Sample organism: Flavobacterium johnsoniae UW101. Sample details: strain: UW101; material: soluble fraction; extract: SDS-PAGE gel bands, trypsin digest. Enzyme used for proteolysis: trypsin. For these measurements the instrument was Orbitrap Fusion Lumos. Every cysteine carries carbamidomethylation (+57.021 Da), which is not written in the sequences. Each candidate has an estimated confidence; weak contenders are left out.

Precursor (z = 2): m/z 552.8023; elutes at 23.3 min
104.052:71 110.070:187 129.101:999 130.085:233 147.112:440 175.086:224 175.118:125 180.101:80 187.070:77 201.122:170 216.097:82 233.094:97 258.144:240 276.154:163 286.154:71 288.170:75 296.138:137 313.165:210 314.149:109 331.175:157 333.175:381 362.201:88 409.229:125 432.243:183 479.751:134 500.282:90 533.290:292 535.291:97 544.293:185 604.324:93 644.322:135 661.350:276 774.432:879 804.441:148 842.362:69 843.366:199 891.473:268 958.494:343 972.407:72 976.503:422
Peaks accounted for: y1+ +K (147.11), y2+ +E (276.15), y3+ +G (333.18), y4+ +V (432.24), y5+ +T (533.29), y6+ +Q (661.35), y7+ +L (774.43), y8+ +W(+15.99) (976.50), b2+ +KW(+15.99) (331.18), b8+ (958.49), b8++ (479.75), y1-H2O+ (129.10), y1-NH3+ (130.09), y2-H2O+ (258.14), y6-NH3+ (644.32), b2-H2O+ (313.17), b2-NH3+ (314.15), prec-NH3++ (544.29), internal-GE (187.07), internal-TV (201.12)
Peptide call: KW(+15.99)LQTVGEK
Posterior probability: 90%
PTMs: oxidation on W2
Chemical formula: C50H81N13O15
Calculated mass: 1103.5975 Da
Precursor mass error: -6.7 ppm
Backbone bonds with an ion: 8 of 8
Protein match: Trigger factor, N-terminal domain protein (Fjoh_1701, A5FJ86)
Taxon: Flavobacterium johnsoniae
Order taken from the database: none